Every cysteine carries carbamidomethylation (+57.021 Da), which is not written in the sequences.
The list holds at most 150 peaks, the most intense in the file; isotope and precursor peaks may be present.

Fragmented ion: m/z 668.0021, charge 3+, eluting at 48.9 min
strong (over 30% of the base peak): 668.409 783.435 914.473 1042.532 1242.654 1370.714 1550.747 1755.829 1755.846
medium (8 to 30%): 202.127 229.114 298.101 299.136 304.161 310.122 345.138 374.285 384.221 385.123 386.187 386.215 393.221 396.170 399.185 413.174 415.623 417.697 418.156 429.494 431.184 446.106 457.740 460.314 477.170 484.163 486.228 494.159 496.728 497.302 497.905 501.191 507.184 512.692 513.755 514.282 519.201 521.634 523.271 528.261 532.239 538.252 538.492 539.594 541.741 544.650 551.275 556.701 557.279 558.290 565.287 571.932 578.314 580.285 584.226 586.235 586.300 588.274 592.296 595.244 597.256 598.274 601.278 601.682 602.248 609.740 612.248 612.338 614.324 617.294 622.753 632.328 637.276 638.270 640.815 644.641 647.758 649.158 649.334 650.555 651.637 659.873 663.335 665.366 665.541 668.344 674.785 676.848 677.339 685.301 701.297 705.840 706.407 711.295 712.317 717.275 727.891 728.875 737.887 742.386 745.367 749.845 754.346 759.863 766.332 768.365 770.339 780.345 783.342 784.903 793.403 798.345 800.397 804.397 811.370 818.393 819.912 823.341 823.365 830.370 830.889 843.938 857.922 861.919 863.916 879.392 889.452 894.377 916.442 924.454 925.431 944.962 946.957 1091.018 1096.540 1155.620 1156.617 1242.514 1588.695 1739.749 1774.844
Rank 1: LDSTNTQSLQMDHASLLK
Probability: 99%
Alternative assignments: -
Modifications: none
Chemical formula: C83H140N24O31S
Calculated mass: 2000.9837 Da
Matched intensity: 26%
Bond coverage: 11 of 17
Observed mass: 2000.984 Da
Annotated peaks:
b2	229.11
b4-H2O	399.19
int. DSTN	418.16
y8++	457.74
y4	460.31
y10++	578.31
y12-H2O++	676.85
y12-NH3++	677.34
y7	783.44
y14-NH3++	784.90
y14++	793.40
y15++	843.94
y8	914.47
y17++	944.96
y9	1042.53
y10	1155.62
y10 isotope	1156.62
y11	1242.65
y12	1370.71
y16-H2O	1755.85

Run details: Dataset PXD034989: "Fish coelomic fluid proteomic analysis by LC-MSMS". Proteins were cut into peptides with trypsin. Measured on timsTOF Pro.